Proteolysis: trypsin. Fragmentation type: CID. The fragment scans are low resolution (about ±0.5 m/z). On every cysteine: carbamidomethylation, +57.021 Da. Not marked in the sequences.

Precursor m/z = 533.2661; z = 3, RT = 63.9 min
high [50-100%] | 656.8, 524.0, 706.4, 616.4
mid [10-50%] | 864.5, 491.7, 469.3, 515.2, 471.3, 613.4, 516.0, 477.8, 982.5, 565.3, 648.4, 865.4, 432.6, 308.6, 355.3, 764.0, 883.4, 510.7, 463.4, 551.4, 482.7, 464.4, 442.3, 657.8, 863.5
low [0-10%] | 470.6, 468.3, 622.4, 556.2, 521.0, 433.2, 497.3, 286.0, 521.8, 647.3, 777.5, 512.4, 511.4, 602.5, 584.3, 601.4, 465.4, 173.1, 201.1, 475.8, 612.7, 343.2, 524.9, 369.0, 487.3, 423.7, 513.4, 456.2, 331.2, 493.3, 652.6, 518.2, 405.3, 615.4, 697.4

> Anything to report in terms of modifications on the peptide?
Yes, the peptide carries a heavy SILAC label on R6 and a heavy SILAC label on R14.

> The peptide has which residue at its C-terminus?
The residue is arginine (R).

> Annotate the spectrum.
355.3: y3 +AVR[Label:13C(6)15N(4)], 469.3: y4 +N, 616.4: y5 +F, 656.8: y11 2+, 706.4: y12 2+ +V, 471.3: y12 3+, 764.0: y13 2+ +D, 487.3: b5, 883.4: b8 +R[Label:13C(6)15N(4)]DD, 442.3: b8 2+, 982.5: b9 +V, 491.7: b9 2+, 565.3: b10 2+ +F, 622.4: b11 2+ +N, 433.2: b8-H2O 2+, 482.7: b9-H2O 2+, 556.2: y9 2+ or b10-H2O 2+, 613.4: y10 2+ or b11-H2O 2+

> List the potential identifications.
1. ADVSNR[Label:13C(6)15N(4)]DDVFNAVR[Label:13C(6)15N(4)] - 99%